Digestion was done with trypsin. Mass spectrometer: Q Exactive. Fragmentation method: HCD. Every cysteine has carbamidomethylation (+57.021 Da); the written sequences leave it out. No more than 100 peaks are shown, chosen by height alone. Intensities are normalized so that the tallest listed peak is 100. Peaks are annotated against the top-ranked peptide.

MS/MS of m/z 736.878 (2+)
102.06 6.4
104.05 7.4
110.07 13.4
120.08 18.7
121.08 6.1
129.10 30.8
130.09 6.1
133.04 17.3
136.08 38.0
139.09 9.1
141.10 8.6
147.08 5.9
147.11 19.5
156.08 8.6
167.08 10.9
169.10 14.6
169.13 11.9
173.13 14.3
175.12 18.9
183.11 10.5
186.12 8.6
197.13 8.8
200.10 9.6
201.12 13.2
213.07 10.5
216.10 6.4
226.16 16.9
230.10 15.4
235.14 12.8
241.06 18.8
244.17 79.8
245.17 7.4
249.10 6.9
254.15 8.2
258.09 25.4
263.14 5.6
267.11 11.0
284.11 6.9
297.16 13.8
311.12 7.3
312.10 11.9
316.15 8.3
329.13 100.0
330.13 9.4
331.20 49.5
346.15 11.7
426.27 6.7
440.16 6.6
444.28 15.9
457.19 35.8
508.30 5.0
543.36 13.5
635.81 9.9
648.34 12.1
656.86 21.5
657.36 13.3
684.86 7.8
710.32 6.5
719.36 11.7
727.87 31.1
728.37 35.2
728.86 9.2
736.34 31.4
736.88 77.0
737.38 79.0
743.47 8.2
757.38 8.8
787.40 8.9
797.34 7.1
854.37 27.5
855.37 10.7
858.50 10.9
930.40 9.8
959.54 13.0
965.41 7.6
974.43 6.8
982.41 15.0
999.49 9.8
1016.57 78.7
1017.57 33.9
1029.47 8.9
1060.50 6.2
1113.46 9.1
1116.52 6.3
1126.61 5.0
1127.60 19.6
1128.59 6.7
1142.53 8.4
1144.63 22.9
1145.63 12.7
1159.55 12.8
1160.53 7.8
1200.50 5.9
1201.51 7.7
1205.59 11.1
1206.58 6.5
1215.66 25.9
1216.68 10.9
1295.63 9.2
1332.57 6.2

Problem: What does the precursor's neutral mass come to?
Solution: Subtract 1.00728 from the m/z and multiply the result by 2: 1471.741 Da.

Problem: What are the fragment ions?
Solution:
| m/z | ion |
|---|---|
| 147.11 | y1 +K |
| 244.17 | y2 +P |
| 331.20 | y3 +S |
| 444.28 | y4 +L |
| 543.36 | y5 +V |
| 743.47 | y7 +TV |
| 858.50 | y8 +D |
| 959.54 | y9 +T |
| 1016.57 | y10 +G |
| 1144.63 | y11 +Q |
| 1215.66 | y12 +A |
| 656.86 | y13^2 +P |
| 258.09 | b2 +CP |
| 329.13 | b3 +A |
| 457.19 | b4 +Q |
| 930.40 | b9 |
| 1029.47 | b10 +V |
| 129.10 | y1-H2O |
| 130.09 | y1-NH3 |
| 226.16 | y2-H2O |
| 426.27 | y4-H2O |
| 1126.61 | y11-H2O |
| 1127.60 | y11-NH3 |
| 648.34 | y13-NH3^2 |
| 311.12 | b3-H2O |
| 440.16 | b4-NH3 |
| 133.04 | a1 |
| 230.10 | a2 |
| 727.87 | precursor-H2O^2 |
| 728.37 | precursor-NH3^2 |
| 736.88 | precursor^2 |
| 141.10 | internal-PA-CO |
| 169.10 | internal-PA |
| 173.13 | internal-TV-CO |
| 183.11 | internal-TV-H2O |
| 200.10 | internal-AQ |
| 201.12 | internal-TV |
| 297.16 | internal-PAQ |
| 316.15 | internal-DTV |
| 245.17 | y2 isotope |
| 330.13 | b3 isotope |
| 657.36 | y13^2 isotope |
| 728.86 | precursor-NH3^2 isotope |
| 737.38 | precursor^2 isotope |
| 1017.57 | y10 isotope |
| 1128.59 | y11-NH3 isotope |
| 1145.63 | y11 isotope |

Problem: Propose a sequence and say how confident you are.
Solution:
1. CPAQGTDTVVLSPK 99%

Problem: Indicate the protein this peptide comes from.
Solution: Uncharacterized protein (NEMVEDRAFT_v1g244297, A7SCG8), residues 571 to 584.

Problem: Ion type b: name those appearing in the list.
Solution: b2, b3, b4, b9 and b10.

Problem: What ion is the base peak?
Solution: Ion b3 is the peak at m/z 329.13: the first 3 residues (CPA), charge 1+.